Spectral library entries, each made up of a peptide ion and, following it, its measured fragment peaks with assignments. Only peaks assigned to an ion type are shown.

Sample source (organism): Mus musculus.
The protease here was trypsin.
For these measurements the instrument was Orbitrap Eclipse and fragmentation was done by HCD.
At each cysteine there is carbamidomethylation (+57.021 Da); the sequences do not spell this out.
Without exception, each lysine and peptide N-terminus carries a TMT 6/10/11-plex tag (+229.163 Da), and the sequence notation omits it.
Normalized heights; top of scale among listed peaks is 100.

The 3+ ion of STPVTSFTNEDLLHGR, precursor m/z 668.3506
110.071 34 imm H
120.081 55 imm F
175.119 14 y1
185.103 5 y3^2
195.088 7 internal HG
201.123 5 internal VT
216.098 5 internal TN
230.170 37 tag ion
232.140 21 y2
244.093 5 internal NE
249.123 4 internal FT
251.150 6 internal LH
289.207 4 a1
317.202 16 b1
352.173 16 y3-17
359.120 5 internal NED
369.199 25 y3
390.255 12 a2
400.239 15 b2-18
418.250 100 b2
482.284 18 y4
497.292 5 b3-18
586.376 21 a4
595.368 37 y5
614.371 49 b4
687.424 7 a5
697.408 18 b5-18
710.395 21 y6
715.419 25 b5
774.456 7 a6
784.440 26 b6-18
802.451 23 b6
821.426 7 y7-18
839.436 14 y7
921.524 4 a7
936.454 7 y8-17
949.519 4 b7
953.479 23 y8
1037.501 5 y9-17
1054.527 22 y9
1201.595 6 y10
1288.627 5 y11
Probability correct: 99%